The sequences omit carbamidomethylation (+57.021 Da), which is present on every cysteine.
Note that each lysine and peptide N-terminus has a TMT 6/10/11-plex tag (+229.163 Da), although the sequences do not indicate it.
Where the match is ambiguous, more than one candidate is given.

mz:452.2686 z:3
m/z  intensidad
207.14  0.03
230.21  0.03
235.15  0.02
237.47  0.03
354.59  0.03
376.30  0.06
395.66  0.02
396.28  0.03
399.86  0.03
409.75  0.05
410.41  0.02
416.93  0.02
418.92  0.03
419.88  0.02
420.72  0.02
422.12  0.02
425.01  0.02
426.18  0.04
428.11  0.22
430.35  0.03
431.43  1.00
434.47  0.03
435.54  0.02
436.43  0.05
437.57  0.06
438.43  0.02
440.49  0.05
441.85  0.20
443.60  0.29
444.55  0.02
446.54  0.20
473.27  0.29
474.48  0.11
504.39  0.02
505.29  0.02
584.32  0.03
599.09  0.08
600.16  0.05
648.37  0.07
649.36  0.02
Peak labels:
* 376.30 = y(1)
* 473.27 = y(2)
* 430.35 = b(2)
* 648.37 = b(4)
* 441.85 = b(6)^2
* 446.54 = parent-H2O^3
* 649.36 = b(4) M+1
Possible identities: {"VTM(ox)APHPK": 0.95}
Modifications: oxidation on M3
Elemental formula: C55[13C]8H105N13[15N]2O15S
Error: -0.3 ppm
Share of listed intensity explained: 25%
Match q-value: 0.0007
Stretches of unproven order: V1-T2, M3-A4, P5-H6

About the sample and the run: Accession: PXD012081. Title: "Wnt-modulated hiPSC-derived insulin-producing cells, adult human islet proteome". The sample was taken from Homo sapiens. Conditions of this sample: run type: fraction series; material: hiPSC-derived pancreatic endocrine cells and adult pancreatic islets (mixed in TMT pool); extract: basic pH reversed-phase peptide fraction. Cleaved with trypsin. Acquisition: CID on Orbitrap Fusion. The fragment scans are low resolution (about ±0.5 m/z).